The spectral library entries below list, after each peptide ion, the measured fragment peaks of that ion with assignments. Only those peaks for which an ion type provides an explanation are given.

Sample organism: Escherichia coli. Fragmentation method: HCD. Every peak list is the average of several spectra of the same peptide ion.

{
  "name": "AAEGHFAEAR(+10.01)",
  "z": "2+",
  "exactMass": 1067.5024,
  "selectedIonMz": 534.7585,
  "mz_array": [102.055,110.072,115.087,120.081,143.081,185.127,256.164,272.124,306.120,324.130,342.156,370.689,385.206,456.244,603.312,740.371,797.393,926.436],
  "intensity_array": [16,100,23,21,14,25,37,7,7,6,7,8,5,22,43,8,15,7],
  "label": ["imm(E)","imm(H)","a(2)","imm(F)","b(2)","y(1)","y(2)","b(3)","internal-EGH-H2O","internal-EGH","internal-GHF","y(6)++","y(3)","y(4)","y(5)","y(6)","y(7)","y(8)"]
}
Certainty: high, 99%